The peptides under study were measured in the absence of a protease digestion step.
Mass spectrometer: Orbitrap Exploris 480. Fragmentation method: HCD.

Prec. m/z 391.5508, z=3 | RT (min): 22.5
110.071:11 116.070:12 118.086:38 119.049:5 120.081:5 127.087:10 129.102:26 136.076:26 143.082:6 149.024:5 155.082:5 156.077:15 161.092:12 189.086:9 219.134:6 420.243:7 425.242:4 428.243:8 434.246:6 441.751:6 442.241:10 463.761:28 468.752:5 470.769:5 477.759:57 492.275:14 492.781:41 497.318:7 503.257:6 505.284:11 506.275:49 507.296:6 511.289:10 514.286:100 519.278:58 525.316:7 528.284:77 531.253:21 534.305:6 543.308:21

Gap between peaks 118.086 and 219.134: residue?
Gap: 101.048 | Match: threonine (T) | Residue mass: 101.048

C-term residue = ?
Valine [V].

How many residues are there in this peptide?
It contains 11 residues.

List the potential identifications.
STGREPRVATV (near certain, 99%)

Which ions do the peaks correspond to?
b10++ (528.284), b10-H2O++ (519.278), b9++ (477.759), y9++ (492.781), y1 (118.086), y10++ (543.308), b5 (531.253), a2 (161.092), b8++ (442.241), b2 (189.086), int. PRVAT (525.316), y2 (219.134), a5 (503.257), y10-H2O++ (534.305), b9-H2O++ (468.752)

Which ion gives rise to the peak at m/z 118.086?
m/z 118.086 represents y1, namely the last residue (V), charge 1+.

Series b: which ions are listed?
b2, b5, b8, b9 and b10.